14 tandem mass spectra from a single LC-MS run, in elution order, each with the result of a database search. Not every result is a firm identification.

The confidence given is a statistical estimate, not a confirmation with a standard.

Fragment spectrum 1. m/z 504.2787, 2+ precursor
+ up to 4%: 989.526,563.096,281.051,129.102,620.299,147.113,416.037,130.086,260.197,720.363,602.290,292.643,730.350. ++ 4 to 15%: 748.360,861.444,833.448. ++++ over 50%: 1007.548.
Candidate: RTSSSTQLK
Probability correct: 90%
Peak identities:
129.102  y1-H2O
130.086  y1-NH3
147.113  y1
260.197  y2
602.290  b6-H2O
620.299  b6
720.363  a7
730.350  b7-H2O
748.360  b7
833.448  a8
861.444  b8
1007.548  parent

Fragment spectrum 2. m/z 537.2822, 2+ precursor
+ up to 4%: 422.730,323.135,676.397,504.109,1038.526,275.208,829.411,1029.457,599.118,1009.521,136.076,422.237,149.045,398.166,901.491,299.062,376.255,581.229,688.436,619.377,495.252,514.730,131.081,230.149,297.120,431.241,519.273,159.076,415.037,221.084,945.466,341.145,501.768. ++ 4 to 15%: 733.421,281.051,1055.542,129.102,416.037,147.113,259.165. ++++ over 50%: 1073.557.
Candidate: (-17.03)-QTQGGGSVTKK
Probability correct: 99%
Peak identities:
129.102  y1-H2O
147.113  y1
275.208  y2
323.135  b3-H2O
341.145  b3
376.255  y3
398.166  b4
422.237  y9-H2O^2
422.730  y9-NH3^2
431.241  y9^2
581.229  b7-H2O
619.377  y6
676.397  y7
733.421  y8
1073.557  parent

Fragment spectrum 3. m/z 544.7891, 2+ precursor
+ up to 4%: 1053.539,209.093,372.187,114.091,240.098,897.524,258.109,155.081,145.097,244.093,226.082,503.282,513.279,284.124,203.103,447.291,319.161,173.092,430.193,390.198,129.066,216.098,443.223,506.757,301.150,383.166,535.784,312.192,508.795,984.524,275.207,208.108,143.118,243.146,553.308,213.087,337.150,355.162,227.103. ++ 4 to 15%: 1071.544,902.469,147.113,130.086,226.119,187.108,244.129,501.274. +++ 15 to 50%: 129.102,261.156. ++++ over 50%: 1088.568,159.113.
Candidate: SVNERIENK
Probability correct: 99%
Peak identities:
129.102  y1-H2O
130.086  y1-NH3
147.113  y1
159.113  a2
187.108  b2
216.098  NE-CO internal
226.082  NE-H2O internal
243.146  y2-H2O
244.093  NE internal
244.129  y2-NH3
261.156  y2
284.124  b3-NH3
301.150  b3
372.187  y3-H2O
390.198  y3
430.193  b4
443.223  y7-NH3^2
501.274  y8^2
503.282  y4
513.279  NERI internal
535.784  parent-H2O^2
902.469  y7
1088.568  parent

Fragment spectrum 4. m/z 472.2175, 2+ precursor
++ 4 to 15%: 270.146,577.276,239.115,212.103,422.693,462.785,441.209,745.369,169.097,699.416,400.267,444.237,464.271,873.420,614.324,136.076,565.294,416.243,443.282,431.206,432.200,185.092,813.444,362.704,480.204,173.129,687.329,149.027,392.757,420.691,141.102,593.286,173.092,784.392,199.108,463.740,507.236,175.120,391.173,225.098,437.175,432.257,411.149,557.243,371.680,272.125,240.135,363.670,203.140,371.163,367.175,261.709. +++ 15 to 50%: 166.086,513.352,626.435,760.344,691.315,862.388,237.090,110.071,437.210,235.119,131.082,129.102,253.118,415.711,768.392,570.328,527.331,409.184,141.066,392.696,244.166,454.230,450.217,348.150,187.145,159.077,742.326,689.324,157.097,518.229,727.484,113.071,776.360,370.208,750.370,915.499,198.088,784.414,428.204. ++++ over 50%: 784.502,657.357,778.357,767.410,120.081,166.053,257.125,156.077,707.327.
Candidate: SPSHPANSF
Probability correct: 99%
Peak identities:
110.071  imm H
120.081  imm F
157.097  a2
166.086  y1
185.092  b2
253.118  y2
272.125  b3
371.163  y7-H2O^2
391.173  b4-H2O
409.184  b4
518.229  y5-NH3
577.276  b6
691.315  b7
742.326  y7-NH3
760.344  b8-H2O
778.357  b8

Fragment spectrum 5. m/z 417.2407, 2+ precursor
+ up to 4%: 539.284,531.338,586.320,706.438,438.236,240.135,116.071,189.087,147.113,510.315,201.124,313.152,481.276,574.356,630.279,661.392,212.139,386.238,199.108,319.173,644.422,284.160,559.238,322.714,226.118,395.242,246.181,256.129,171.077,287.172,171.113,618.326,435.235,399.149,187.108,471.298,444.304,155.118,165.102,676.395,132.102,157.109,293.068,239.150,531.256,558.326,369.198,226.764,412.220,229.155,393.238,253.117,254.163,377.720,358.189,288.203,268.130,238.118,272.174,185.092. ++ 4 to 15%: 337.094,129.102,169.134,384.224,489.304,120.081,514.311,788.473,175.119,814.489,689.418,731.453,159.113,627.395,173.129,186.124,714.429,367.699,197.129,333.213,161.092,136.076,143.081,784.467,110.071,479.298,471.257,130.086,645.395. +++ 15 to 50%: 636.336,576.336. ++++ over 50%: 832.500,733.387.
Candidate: GSISGVSVK
Probability correct: 90%
Peak identities:
129.102  y1-H2O
130.086  y1-NH3
147.113  y1
229.155  y2-NH3
240.135  b3-H2O
246.181  y2
333.213  y3
489.304  y5
558.326  y6-H2O
576.336  y6
689.418  y7

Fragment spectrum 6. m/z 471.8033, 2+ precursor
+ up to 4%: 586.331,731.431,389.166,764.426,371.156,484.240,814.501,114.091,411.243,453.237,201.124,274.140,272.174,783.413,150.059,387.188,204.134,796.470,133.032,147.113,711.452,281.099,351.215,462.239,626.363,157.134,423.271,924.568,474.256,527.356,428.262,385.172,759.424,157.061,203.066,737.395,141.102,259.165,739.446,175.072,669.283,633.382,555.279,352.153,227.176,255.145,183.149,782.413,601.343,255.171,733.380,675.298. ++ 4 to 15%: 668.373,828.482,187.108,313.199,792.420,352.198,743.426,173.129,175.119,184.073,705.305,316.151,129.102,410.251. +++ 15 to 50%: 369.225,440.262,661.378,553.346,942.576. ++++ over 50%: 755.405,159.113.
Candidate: KALEALVAK
Probability correct: 35%
Other contenders: KPSLSAVLK 5%
Another sequence also explains some of the peaks.
Peak identities for the leading candidate:
129.102  y1-H2O
147.113  y1
201.124  y2-NH3
814.501  y8
Further peaks fit a co-eluting peptide: SVSDLAPPR (2+), giving y1 175.119, b2 187.108, y2 272.174, b3 274.140, y3 369.225, b4 389.166, y4 440.262, y5 553.346, y6 668.373, y7 755.405

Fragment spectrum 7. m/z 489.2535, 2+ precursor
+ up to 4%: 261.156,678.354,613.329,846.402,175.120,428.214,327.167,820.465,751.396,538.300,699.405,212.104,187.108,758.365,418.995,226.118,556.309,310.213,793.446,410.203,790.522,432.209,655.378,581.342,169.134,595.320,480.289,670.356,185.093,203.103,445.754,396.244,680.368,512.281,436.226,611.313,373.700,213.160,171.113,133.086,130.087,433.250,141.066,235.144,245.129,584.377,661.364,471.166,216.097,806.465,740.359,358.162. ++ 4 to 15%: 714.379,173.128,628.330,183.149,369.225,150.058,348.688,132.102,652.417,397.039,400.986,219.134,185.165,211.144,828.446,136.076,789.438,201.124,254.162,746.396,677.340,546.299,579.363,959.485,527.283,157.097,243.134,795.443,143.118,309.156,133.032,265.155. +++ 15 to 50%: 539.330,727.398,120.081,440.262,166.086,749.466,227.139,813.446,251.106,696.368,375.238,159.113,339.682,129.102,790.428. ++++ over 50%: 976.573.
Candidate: KSSEPVVTM
Probability correct: 90%
Peak identities:
150.058  y1
251.106  y2
432.209  b4
546.299  y5
628.330  b6
699.405  a7
727.398  b7
828.446  b8
Further peaks fit a co-eluting peptide: GTAPLVAPPR (2+), giving y1 175.120, b4 327.167, y3 369.225, y4 440.262, y5 539.330, y6 652.417, y7 749.466

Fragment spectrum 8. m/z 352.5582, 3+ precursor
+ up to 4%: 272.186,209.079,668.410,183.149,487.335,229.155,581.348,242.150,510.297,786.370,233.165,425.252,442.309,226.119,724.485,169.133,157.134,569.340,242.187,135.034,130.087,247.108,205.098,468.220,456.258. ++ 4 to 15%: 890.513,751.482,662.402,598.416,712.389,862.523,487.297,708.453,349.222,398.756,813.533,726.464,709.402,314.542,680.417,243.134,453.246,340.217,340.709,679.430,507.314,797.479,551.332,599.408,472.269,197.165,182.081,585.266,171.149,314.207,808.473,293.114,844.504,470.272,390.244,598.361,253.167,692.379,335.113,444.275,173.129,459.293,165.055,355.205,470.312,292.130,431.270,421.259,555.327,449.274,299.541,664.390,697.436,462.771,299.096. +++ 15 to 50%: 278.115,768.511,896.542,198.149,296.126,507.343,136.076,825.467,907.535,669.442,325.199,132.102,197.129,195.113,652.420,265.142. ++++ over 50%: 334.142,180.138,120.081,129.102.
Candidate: KINNKVVQL
Probability correct: 90%
Peak identities:
132.102  y1
242.150  y2-H2O
242.187  b2
243.134  y2-NH3
340.217  b6-H2O^2
340.709  b6-NH3^2
349.222  b6^2
390.244  b7-NH3^2
398.756  b7^2
453.246  b4-NH3
470.272  b4
598.361  b5
669.442  a6
679.430  b6-H2O
697.436  b6
907.535  b8-NH3

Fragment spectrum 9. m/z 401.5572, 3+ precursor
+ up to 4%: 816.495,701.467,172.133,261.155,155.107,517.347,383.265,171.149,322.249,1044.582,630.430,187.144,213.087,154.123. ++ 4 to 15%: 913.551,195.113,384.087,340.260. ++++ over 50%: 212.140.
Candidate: SAMPDAIIRTK
Probability correct: 90%
Peak identities:
517.347  y4
630.430  y5
701.467  y6
816.495  y7
913.551  y8
1044.582  y9

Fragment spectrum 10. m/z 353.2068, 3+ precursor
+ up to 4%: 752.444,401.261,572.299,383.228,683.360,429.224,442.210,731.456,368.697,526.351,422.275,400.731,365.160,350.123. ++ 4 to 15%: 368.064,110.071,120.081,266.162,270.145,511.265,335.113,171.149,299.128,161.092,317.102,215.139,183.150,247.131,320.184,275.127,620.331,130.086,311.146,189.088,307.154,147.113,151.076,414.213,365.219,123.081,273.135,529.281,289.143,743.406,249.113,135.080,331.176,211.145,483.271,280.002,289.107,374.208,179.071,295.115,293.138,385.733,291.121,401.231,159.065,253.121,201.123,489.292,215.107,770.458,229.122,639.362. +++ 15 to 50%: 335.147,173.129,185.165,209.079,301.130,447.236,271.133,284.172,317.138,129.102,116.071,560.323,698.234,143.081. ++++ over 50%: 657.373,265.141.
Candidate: STVLPLYHK
Probability correct: 99%
Peak identities:
110.071  imm H
129.102  y1-H2O
130.086  y1-NH3
147.113  y1
161.092  a2
189.088  b2
266.162  y2-H2O
270.145  b3-H2O
284.172  y2
374.208  PLY internal
383.228  b4-H2O
385.733  y6^2
414.213  LYH internal
429.224  y3-H2O
447.236  y3
511.265  PLYH internal
560.323  y4
657.373  y5
770.458  y6

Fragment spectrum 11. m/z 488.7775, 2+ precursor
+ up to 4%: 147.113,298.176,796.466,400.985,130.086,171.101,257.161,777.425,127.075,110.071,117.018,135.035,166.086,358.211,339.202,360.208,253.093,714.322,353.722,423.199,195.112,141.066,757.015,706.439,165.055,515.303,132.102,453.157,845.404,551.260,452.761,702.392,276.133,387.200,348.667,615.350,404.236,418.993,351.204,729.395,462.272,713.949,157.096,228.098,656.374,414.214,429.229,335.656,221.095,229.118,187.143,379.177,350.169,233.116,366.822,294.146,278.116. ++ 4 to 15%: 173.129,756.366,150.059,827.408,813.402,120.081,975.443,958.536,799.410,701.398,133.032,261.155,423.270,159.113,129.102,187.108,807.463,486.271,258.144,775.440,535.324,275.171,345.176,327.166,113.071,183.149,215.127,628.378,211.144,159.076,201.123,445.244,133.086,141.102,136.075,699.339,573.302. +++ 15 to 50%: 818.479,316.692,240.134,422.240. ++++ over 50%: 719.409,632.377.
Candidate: GTVSPLFQK
Probability correct: 99%
Peak identities:
120.081  imm F
129.102  y1-H2O
130.086  y1-NH3
141.066  b2-H2O
147.113  y1
159.076  b2
159.113  VS-CO internal
173.129  TV-CO internal
183.149  PL-CO internal
187.108  VS internal
201.123  TV internal
211.144  PL internal
240.134  b3-H2O
257.161  y2-H2O
258.144  b3
275.171  y2
276.133  FQ internal
298.176  SPL internal
316.692  y5^2
327.166  b4-H2O
345.176  b4
351.204  y6-H2O^2
358.211  PLF internal
360.208  y6^2
422.240  y3
445.244  SPLF internal
486.271  PLFQ internal
535.324  y4
615.350  y5-NH3
632.377  y5
701.398  y6-H2O
719.409  y6
818.479  y7

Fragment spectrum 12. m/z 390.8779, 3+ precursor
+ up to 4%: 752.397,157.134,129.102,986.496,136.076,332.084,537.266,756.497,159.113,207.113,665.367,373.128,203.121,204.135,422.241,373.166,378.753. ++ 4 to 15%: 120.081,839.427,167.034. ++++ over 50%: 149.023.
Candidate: ALFSSKDFAGK
Probability correct: 99%
Peak identities:
120.081  imm F
129.102  y1-H2O
157.134  a2
204.135  y2
422.241  y4
537.266  y5
665.367  y6
752.397  y7
839.427  y8
986.496  y9

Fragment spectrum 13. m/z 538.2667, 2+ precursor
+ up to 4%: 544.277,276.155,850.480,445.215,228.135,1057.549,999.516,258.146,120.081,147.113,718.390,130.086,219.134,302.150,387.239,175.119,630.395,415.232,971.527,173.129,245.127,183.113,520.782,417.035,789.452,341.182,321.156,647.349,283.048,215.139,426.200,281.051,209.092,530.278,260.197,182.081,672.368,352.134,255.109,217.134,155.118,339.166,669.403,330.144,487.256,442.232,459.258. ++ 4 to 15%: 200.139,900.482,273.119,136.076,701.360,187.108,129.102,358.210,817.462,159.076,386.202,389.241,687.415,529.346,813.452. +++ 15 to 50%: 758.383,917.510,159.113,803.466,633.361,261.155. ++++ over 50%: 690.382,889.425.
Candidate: SVMGYSIYR
Probability correct: 98%
Peak identities:
136.076  imm Y
159.113  a2
175.119  y1
187.108  b2
321.156  y2-NH3
352.134  MGY internal
445.215  y7^2
701.360  y5
758.383  y6
889.425  y7
Further peaks fit a co-eluting peptide: SANIGPFLEK (2+), giving y1 147.113, b2 159.076, b3 273.119, y2 276.155, b4 386.202, y3 389.241, y5 633.361, y6 690.382, y7 803.466, y8 917.510

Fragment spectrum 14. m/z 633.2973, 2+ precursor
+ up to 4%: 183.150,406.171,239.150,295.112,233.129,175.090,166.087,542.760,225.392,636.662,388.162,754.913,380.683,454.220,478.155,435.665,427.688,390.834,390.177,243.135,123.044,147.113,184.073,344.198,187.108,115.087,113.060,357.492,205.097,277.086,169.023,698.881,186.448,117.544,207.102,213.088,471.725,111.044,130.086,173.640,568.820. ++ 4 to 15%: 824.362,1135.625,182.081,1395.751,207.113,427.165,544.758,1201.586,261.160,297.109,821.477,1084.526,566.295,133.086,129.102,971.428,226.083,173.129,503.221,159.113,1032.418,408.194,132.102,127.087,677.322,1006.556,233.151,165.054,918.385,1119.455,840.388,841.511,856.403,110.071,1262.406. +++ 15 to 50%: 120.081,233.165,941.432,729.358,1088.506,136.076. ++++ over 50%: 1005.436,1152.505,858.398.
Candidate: IFM(+15.99)EYRLDY
Probability correct: 99%
Peak identities:
120.081  imm F
136.076  imm Y
182.081  y1
233.165  a2
261.160  b2
277.086  M(+15.99)E internal
295.112  FM(+15.99) internal
297.109  y2
344.198  b3-CH4SO
408.194  b3
503.221  y7^2
542.760  b8^2
566.295  y4
729.358  y5
840.388  y6-H2O
856.403  b6
858.398  y6
941.432  y7-CH4SO
1005.436  y7
1088.506  y8-CH4SO
1152.505  y8

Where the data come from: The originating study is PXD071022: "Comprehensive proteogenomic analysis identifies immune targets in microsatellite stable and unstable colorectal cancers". In terms of species, the sample is from Homo sapiens. Measurement was carried out with no protease digestion. The measurements were made on Orbitrap Ascend.